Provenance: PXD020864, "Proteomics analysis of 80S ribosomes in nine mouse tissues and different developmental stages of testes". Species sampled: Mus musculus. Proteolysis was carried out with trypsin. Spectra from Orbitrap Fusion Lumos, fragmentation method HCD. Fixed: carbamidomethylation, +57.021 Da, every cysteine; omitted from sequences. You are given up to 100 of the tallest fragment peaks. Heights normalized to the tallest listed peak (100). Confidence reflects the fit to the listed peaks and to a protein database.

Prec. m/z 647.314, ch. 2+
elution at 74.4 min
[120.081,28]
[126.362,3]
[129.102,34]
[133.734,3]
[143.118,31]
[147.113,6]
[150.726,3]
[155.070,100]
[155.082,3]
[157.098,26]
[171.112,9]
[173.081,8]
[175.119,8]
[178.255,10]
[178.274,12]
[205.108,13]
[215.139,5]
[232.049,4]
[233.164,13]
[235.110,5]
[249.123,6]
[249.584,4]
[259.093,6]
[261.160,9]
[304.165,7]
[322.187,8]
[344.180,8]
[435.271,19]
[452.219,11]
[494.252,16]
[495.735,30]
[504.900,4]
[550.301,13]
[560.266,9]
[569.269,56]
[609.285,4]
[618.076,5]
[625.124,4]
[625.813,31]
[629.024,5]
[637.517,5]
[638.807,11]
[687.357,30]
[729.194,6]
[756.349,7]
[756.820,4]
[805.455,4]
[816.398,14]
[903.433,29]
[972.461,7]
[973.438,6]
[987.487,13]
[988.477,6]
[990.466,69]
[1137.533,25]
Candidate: (+43.01)-IFSSEHDIFR (confidence 80%)
Neutral mass: 1292.613 Da
Fragment assignments: 990.466 (y(8)), 569.269 (y(9) 2+), 129.102 (a(1)), 687.357 (y(5)), 495.735 (y(8) 2+), 903.433 (y(7)), 120.081 (immonium F), 157.098 (b(1)), 1137.533 (y(9)), 435.271 (y(3)), 816.398 (y(6)), 550.301 (y(4)), 233.164 (int. IF-CO), 452.219 (y(7) 2+), 638.807 (p-NH3 2+), 560.266 (b(9) 2+), 261.160 (int. IF), 344.180 (y(5) 2+), 175.119 (y(1)), 322.187 (y(2)), 304.165 (b(2)), 973.438 (y(8)-NH3), 235.110 (int. FS)